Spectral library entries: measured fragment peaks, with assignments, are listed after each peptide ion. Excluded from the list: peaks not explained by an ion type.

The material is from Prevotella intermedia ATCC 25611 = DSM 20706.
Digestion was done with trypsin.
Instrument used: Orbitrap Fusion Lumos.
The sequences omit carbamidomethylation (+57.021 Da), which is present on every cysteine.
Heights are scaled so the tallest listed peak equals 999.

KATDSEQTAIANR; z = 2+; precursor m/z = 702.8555
101.107 / 79 "a1";
173.091 / 59 "int AT";
175.118 / 105 "y1";
182.128 / 83 "b2-18";
183.112 / 73 "b2-17";
185.127 / 51 "int AI";
200.139 / 221 "b2";
272.135 / 71 "y2-17";
289.161 / 93 "y2";
301.186 / 95 "b3";
343.172 / 62 "y3-17";
360.198 / 348 "y3";
398.203 / 69 "b4-18";
399.186 / 59 "b4-17";
416.212 / 266 "b4";
473.282 / 210 "y4";
485.236 / 56 "b5-18";
544.318 / 262 "y5";
632.288 / 94 "b6";
645.366 / 416 "y6";
693.850 / 582 "p-18(2+)";
694.346 / 745 "p-17(2+)";
773.424 / 513 "y7";
902.466 / 277 "y8";
932.432 / 65 "b9";
971.489 / 70 "y9-18";
989.498 / 819 "y9";
1045.512 / 166 "b10";
1104.522 / 590 "y10";
1187.558 / 154 "y11-18";
1205.572 / 999 "y11";
1258.594 / 60 "y12-18";
1276.609 / 789 "y12"
Confidence: 99%